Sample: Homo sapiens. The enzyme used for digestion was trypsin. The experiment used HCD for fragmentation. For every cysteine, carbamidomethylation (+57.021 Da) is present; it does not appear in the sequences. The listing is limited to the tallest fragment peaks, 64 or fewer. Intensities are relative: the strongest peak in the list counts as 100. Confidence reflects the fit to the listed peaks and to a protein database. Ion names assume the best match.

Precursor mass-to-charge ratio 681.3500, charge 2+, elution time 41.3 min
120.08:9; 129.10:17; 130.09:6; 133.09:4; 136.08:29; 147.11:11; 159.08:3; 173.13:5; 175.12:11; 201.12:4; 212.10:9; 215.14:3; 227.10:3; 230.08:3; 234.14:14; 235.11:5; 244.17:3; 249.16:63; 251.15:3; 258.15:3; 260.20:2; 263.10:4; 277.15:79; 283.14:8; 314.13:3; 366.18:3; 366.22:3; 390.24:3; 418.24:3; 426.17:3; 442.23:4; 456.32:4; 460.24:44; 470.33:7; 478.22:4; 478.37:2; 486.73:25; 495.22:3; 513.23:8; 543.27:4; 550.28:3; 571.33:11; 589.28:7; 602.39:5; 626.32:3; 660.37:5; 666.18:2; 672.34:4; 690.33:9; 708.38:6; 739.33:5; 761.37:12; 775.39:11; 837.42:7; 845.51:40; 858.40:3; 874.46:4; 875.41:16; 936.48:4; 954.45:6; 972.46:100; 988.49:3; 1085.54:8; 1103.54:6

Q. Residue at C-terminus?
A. Lysine, written K.

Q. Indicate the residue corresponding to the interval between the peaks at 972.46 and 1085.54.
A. Gap 113.08: leucine or isoleucine (L/I), residue mass 113.08.

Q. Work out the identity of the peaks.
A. 147.11 is y1 +K | 234.14 is y2 +S | 460.24 is y4 +PE | 589.28 is y5 +Q[Deamidated] | 690.33 is y6 +T | 761.37 is y7 +A | 875.41 is y8 +N | 972.46 is y9 +P | 486.73 is y9^2 | 1085.54 is y10 +I | 543.27 is y10^2 | 277.15 is b2 +YL | 390.24 is b3 +I | 129.10 is y1-18 | 130.09 is y1-17 | 442.23 is y4-18 | 954.45 is y9-18 | 478.22 is y9-17^2 | 249.16 is a2 | 672.34 is precursor-18^2 | 212.10 is int PN | 227.10 is int Q[Deamidated]P | 283.14 is int PNA | 314.13 is int PES | 513.23 is int PNATQ[Deamidated] | 136.08 is Imm-Y

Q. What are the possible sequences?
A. YLIPNATQ[Deamidated]PESK 99%

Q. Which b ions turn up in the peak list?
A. b2 and b3.

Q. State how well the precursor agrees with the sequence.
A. Since the calculated m/z is 681.3510, the error works out to -1.5 ppm.

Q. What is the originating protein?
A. 14-3-3 protein beta/alpha (YWHAB, P31946), residues 106 to 117.